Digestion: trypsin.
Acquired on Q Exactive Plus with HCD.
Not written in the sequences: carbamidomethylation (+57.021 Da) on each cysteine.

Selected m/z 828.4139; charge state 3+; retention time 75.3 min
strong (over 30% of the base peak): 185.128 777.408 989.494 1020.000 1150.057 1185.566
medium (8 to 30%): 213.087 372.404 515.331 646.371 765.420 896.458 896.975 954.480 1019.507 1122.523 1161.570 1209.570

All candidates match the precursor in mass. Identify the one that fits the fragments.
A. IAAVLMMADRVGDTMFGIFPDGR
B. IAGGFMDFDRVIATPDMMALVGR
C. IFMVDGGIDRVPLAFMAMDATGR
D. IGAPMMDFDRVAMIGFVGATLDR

Option: B; peptide: IAGGFMDFDRVIATPDMMALVGR.

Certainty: firm
Labelled peaks:
- 515.331: y5
- 646.371: y6
- 777.408: y7
- 989.494: y9
- 1161.570: y11
- 765.420: y14 2+
- 896.458: y16 2+
- 1019.507: y18 2+
- 1150.057: y21 2+
- 1185.566: y22 2+
- 185.128: b2
- 1209.570: b11
- 213.087: internal PD